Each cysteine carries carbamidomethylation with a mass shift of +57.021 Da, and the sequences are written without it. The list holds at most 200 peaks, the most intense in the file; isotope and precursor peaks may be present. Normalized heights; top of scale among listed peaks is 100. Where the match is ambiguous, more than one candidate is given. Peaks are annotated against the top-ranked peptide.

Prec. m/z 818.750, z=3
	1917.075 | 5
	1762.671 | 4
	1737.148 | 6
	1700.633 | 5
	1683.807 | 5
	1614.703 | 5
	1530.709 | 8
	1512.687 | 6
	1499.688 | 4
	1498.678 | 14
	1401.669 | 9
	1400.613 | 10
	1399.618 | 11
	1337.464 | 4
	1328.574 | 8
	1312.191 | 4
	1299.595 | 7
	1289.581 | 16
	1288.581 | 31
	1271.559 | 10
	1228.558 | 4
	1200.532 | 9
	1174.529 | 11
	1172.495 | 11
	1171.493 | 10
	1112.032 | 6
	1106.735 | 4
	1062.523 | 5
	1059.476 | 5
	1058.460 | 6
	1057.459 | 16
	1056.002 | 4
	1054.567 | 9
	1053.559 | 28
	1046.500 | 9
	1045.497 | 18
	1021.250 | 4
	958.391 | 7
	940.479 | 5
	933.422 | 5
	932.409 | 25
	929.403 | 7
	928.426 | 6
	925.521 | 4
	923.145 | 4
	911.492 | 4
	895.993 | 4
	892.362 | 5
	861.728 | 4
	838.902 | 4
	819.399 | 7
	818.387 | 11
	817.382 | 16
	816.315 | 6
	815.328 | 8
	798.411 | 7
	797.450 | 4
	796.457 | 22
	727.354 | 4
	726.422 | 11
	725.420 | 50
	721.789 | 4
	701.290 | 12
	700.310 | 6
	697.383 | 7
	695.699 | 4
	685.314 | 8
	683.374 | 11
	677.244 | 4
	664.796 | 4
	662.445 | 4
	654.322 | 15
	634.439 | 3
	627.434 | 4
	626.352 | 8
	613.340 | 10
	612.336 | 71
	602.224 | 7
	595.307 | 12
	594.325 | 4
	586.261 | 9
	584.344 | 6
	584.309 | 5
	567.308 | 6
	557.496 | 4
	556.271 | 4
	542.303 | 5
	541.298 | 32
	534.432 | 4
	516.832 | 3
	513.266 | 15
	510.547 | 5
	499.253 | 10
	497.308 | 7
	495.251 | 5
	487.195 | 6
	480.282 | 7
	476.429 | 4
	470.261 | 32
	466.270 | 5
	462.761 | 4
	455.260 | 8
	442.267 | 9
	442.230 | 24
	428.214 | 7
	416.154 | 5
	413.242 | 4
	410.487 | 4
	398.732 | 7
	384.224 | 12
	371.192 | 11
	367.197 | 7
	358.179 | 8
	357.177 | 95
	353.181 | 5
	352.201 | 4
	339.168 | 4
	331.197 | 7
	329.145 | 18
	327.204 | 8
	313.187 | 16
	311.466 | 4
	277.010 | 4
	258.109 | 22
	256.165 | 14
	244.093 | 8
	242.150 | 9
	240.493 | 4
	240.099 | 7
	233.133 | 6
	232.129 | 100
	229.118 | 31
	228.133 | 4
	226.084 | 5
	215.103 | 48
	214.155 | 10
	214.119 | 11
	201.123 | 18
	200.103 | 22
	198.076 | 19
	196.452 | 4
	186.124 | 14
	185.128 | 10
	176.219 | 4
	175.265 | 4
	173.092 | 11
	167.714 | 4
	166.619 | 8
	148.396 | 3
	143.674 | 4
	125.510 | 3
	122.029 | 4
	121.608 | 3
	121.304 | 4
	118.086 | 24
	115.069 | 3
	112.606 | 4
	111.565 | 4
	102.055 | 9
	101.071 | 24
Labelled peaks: y1 +V (118.086), y2 +N (232.129), y3 +V (331.197), y6 +HDA (654.322), y8 +DY (932.409), y9 +L (1045.497), y10 +E (1174.529), y11 +N (1288.581), y12 +L (1401.669), y13 +E (1530.709), b2 +VE (229.118), b3 +Q (357.177), b4 +I (470.261), b5 +A (541.298), b6 +A (612.336), b7 +I (725.420), b8 +A (796.457), b10 +QE (1053.559), b19²⁺ (1062.523), y2-H2O (214.119), y2-NH3 (215.103), y3-H2O (313.187), y4-H2O (384.224), y5-H2O (499.253), y11-NH3 (1271.559), y13-H2O (1512.687), b3-H2O (339.168), b6-H2O (594.325), b6-NH3 (595.307), a2 (201.123), a4 (442.267), a6 (584.344), internal-IA (185.128), internal-AQ (200.103), internal-QI-CO (214.155), internal-NE-H2O (226.084), internal-LN (228.133), internal-EQ-H2O (240.099), internal-QI (242.150), internal-NE (244.093), internal-IAA (256.165), internal-EQ (258.109), internal-AAIA (327.204), internal-AQE (329.145), internal-EQI-H2O (353.181), internal-EQI (371.192), internal-DYH (416.154), internal-EQIA (442.230), internal-YHDA (487.195), immonium Q (101.071), immonium E (102.055), y2 iso1 (233.133), b3 iso1 (358.179), b5 iso1 (542.303), b6 iso1 (613.340), b7 iso1 (726.422), y9 iso1 (1046.500), b10 iso1 (1054.567), y11 iso1 (1289.581)
Proposed peptide: VEQIAAIAQELNELDYHDAVNV
Estimated probability: 99%
Not ruled out: none in contention
Modified residues: none
Formula: C107H168N28O38
Intensity explained: 63%
Cleavages seen: 17 of 21
Source protein: Alpha-actinin-2 (ACTN2, P35609)
Neutral mass: 2453.228 Da

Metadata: The sample was prepared from Homo sapiens. The sample: clinical group: histologically normal; time: adult; material: heart; extract: basic reversed-phase peptide fractionation; method: basic reversed-phase fractionation, LTQ Orbitrap Velos; fraction: 09. Peptides were fragmented with HCD.